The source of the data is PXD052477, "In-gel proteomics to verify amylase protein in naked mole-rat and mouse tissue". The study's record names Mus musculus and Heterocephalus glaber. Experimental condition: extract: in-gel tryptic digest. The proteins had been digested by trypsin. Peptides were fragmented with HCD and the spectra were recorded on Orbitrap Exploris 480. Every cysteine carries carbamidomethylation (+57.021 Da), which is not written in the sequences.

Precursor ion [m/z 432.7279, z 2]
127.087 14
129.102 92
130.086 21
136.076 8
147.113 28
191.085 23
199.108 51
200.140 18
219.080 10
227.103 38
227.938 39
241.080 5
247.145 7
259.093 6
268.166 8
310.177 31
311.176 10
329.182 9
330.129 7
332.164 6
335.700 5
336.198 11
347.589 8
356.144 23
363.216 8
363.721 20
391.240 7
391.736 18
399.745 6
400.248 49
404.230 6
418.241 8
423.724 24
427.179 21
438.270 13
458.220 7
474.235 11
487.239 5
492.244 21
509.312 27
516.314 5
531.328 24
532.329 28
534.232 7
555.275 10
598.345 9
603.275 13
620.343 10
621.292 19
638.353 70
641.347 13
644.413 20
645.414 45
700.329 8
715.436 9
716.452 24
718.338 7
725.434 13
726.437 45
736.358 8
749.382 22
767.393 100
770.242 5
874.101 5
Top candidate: PEEAKYK (0.99)
PTMs: none
Calculated monoisotopic mass: 863.4389 Da
Explained intensity: 54%
Bonds covered: 6 of 6
Neutral mass: 863.441 Da
Termini: one end was not made by the enzyme
Order taken from the database: none
Peak labels: y1-H2O 129.102 | y1-NH3 130.086 | immonium Y 136.076 | y1 147.113 | a2 199.108 | AK internal 200.140 | b2 227.103 | EE-H2O internal 241.080 | EE internal 259.093 | y2 310.177 | EAK internal 329.182 | EEA internal 330.129 | b3 356.144 | precursor-H2O 2+ 423.724 | b4 427.179 | y3 438.270 | EAKY internal 492.244 | y4 509.312 | b5 555.275 | y5-H2O 620.343 | y5 638.353 | b6-H2O 700.329 | b6 718.338 | y6-H2O 749.382 | y6 767.393